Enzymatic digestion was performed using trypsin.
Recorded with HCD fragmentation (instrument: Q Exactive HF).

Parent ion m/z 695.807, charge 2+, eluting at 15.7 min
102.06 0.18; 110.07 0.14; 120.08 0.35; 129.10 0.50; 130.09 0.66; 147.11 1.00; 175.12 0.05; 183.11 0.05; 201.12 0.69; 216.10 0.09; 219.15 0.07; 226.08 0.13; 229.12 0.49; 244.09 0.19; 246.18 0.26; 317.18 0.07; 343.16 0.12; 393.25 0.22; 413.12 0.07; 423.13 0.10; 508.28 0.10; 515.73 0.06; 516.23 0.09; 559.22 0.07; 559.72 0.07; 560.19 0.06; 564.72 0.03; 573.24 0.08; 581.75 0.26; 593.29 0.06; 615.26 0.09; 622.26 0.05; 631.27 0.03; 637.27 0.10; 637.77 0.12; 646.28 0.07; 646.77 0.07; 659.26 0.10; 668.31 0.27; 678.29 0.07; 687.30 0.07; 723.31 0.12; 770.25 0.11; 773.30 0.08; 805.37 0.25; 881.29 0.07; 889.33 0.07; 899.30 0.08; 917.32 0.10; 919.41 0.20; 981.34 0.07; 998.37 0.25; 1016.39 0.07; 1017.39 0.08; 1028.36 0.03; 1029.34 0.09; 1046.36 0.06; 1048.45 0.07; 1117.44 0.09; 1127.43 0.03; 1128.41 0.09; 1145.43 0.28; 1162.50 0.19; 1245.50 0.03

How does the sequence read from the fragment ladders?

Precursor m/z 695.807, charge 2+, neutral mass 1389.599 Da.

Reading the y ions from the C-terminus, with water plus a proton (19.018) as the start:
y1 147.11: +128.09 = K
y2 246.18: +99.07 = V
y3 393.25: +147.07 = F
y4 508.28: +115.03 = D
y5 668.31: +160.03 = C(+57.02)
y6 805.37: +137.06 = H
y7 919.41: +114.04 = N
y8 1048.45: +129.04 = E
y9 1162.50: +114.05 = N
The gap from the last y ion to the whole peptide (MH+) is 228.11, which corresponds to possibly D + L/I, or E + V, or M + P

b fragments, read from the N-terminus, starting with one proton (1.007):
b2 229.12: +228.11 = possibly D + L/I, or E + V, or M + P
b3 343.16: +114.04 = N
b ion 723.31: +380.15 = an unresolved gap
b ion 998.37: +275.06 = possibly C(+57.02) + D
b ion 1145.43: +147.06 = F
Going from the last b ion to the whole peptide (MH+ minus water): 227.17 = possibly K + V

Combined: <228.11>NENHC[Carbamidomethyl]DFVK. These steps give only the mass of each gap.

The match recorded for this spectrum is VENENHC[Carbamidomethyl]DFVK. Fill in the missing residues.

228.11 Da is VE, whose residues add up to 228.111.
Whole peptide: calculated 1389.598 Da, measured 1389.599.

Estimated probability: 99%
Identified fragments: 102.06 is immonium E | 110.07 is immonium H | 120.08 is immonium F | 129.10 is y1-H2O | 130.09 is y1-NH3 | 147.11 is y1 | 201.12 is a2 | 216.10 is int. EN-CO | 226.08 is int. EN-H2O | 229.12 is b2 | 244.09 is int. EN | 246.18 is y2 | 343.16 is b3 | 393.25 is y3 | 413.12 is int. HC[Carbamidomethyl]D | 423.13 is int. C[Carbamidomethyl]DF | 508.28 is y4 | 515.73 is y8-H2O 2+ | 560.19 is int. HC[Carbamidomethyl]DF | 573.24 is y9-NH3 2+ | 581.75 is y9 2+ | 637.27 is y10-H2O 2+ | 637.77 is y10-H2O 2+ M+1 | 646.28 is y10 2+ | 646.77 is y10 2+ M+1 | 668.31 is y5 | 687.30 is precursor-NH3 2+ | 723.31 is b6 | 805.37 is y6 | 919.41 is y7 | 981.34 is b8-NH3 | 998.37 is b8 | 1048.45 is y8 | 1117.44 is a9 | 1127.43 is b9-H2O | 1128.41 is b9-NH3 | 1145.43 is b9 | 1162.50 is y9